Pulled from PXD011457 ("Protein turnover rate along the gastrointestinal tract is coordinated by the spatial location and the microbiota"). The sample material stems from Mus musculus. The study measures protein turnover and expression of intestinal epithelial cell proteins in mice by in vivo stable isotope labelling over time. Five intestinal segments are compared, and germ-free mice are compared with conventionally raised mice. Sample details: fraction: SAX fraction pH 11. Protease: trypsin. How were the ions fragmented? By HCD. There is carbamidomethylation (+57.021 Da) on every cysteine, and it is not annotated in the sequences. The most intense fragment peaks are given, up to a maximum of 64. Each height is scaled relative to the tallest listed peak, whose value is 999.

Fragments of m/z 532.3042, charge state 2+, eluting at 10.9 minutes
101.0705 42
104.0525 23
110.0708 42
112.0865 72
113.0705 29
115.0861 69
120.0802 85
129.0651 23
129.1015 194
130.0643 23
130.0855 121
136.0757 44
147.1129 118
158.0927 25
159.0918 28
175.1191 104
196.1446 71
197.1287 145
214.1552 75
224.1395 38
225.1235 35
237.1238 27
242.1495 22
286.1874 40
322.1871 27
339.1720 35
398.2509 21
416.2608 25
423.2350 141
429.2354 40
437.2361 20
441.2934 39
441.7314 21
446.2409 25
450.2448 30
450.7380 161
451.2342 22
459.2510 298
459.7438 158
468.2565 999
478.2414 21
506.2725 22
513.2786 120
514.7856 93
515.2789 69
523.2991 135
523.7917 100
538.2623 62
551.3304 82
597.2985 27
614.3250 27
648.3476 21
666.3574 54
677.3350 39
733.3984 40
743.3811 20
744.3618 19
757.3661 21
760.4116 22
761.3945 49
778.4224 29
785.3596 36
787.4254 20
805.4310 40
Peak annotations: a(1) = 101.0705, imm. R-NH3 = 112.0865, imm. F = 120.0802, y(1)-H2O = 129.1015, y(1)-NH3 = 130.0855, y(1) = 147.1129, a(2) = 214.1552, b(2)-H2O = 224.1395, b(2)-NH3 = 225.1235, b(2) = 242.1495, y(2)-NH3 = 286.1874, b(3) = 398.2509, b(7)-H2O^2 = 450.2448, b(7)-NH3^2 = 450.7380, b(7)^2 = 459.2510, b(4) = 513.2786, precursor-H2O^2 = 523.2991, precursor-NH3^2 = 523.7917, y(4) = 551.3304, b(5)-NH3 = 597.2985, b(5) = 614.3250, y(5)-H2O = 648.3476, y(5) = 666.3574, a(6) = 733.3984, b(6)-H2O = 743.3811, b(6)-NH3 = 744.3618, b(6) = 761.3945, y(6)-NH3 = 805.4310
Proposed sequence: QLRDTFRK - very strong
Molecular formula: C46H78N16O13; Monoisotopic mass: 1062.5934 Da; Mass error: +0.4 ppm; Share of listed intensity explained: 44%; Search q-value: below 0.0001; Source protein: 15-hydroxyprostaglandin dehydrogenase [NAD(+)] (Hpgd, Q8VCC1); Protein positions: 70-77; Measured neutral mass: 1062.594 Da